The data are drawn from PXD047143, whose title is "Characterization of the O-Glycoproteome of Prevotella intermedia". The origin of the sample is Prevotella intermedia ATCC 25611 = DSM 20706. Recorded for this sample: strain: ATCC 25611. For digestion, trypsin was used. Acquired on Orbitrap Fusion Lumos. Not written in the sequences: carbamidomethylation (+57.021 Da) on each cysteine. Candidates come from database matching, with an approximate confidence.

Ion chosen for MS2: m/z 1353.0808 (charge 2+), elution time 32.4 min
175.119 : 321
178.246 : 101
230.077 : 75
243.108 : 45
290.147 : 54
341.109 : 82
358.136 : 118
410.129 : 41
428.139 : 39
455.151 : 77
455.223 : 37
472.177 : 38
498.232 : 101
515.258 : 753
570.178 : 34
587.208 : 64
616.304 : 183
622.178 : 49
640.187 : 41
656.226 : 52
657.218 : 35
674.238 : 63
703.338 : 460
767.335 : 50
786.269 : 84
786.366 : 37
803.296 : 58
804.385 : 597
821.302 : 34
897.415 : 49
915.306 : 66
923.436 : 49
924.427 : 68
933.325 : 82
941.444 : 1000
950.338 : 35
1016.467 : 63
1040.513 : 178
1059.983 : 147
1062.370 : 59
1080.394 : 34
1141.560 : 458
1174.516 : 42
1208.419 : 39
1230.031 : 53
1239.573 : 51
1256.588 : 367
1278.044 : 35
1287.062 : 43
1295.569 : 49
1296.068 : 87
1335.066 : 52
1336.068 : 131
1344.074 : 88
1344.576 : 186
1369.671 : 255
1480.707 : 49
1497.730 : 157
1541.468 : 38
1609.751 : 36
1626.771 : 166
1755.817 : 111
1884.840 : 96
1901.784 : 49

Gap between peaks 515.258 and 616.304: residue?
A difference of 101.046 is observed; it matches threonine (T), residue mass 101.048.

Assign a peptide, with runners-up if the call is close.
DNQNDSFEEEQLDTVHTSTPQDR
Confidence: very high
Other possibilities: none

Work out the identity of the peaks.
y8 (941.444); y4 (515.258); y7 (804.385); y6 (703.338); y10 (1141.560); y11 (1256.588); y1 (175.119); y12 (1369.671); prec-NH3^2+ (1344.576); y5 (616.304); y9 (1040.513); y14 (1626.771); y13 (1497.730); y18^2+ (1059.983); b3 (358.136); y15 (1755.817); y4-NH3 (498.232); prec-H2O^2+ (1344.074); y22^2+ isotope (1296.068); b3-NH3 (341.109); b8-NH3 (933.325); b4-NH3 (455.151); b2 (230.077); b5 (587.208); y17^2+ (1016.467); b6 (674.238); b9-NH3 (1062.370); b7-H2O (803.296); y2 (290.147); y21-NH3^2+ (1230.031); b6-H2O (656.226); b16 (1901.784); y8-H2O (923.436); y22^2+ (1295.569); y13-NH3 (1480.707); internal NQ (243.108); y22-NH3^2+ (1287.062); y20^2+ (1174.516); b4 (472.177); y14-NH3 (1609.751); b6-NH3 (657.218); b7 (821.302); b5-NH3 (570.178)

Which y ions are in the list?
y1, y2, y4, y5, y6, y7, y8, y9, y10, y11, y12, y13, y14, y15, y17, y18, y20 and y22.

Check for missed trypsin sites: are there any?
None were missed.

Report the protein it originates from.
RNA polymerase ECF-type sigma factor (CLI71_01910, A0A1P8JID1), residues 75 to 97 (shared; other genes: 3).